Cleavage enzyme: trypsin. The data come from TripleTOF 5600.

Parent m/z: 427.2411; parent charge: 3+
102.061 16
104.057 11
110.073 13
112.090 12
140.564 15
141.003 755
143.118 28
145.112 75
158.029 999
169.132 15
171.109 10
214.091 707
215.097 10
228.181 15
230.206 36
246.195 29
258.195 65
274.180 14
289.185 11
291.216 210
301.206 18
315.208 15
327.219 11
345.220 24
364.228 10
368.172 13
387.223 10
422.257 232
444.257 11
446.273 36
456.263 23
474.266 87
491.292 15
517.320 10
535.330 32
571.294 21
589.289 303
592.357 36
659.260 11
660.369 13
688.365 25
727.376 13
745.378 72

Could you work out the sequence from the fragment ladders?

The neutral mass of the precursor (m/z 427.2411, 3+) is 1278.701 Da.

With water plus a proton (19.018) as the starting point, the y ladder from the C-terminus reads:
y1 291.216: +272.198 = K(+144.10)
y2 422.257: +131.041 = M
y3 535.330: +113.073 = L/I
y4 592.357: +57.027 = G
The whole peptide (MH+) lies 687.35 above the last y ion, matching a gap, left open

The b-ion series, read from the N-terminus, with a start of 1.007 (one proton):
b1 258.195: +257.188 = L/I with the terminal +144.10
b2 345.220: +87.025 = S
b3 474.266: +129.046 = E
b4 589.289: +115.023 = D
b5 688.365: +99.076 = V
b6 745.378: +57.013 = G
Interval from the last b ion to the full peptide (MH+ less H2O): 516.32 = a gap, left open

The matched peptide reads [iTRAQ4plex]-ISEDVGLMK[iTRAQ4plex] and has a calculated mass of 1278.710 Da. Note that the steps do not separate L from I.

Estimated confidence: 0.99
Matched peaks:
b4	589.29
y2	422.26
y1	291.22
b3	474.27
b6	745.38
b1	258.20
a3	446.27
y4	592.36
y3	535.33
b5	688.37
b2	345.22
b3-H2O	456.26
b4-H2O	571.29
a5	660.37
b6-H2O	727.38
b2-H2O	327.22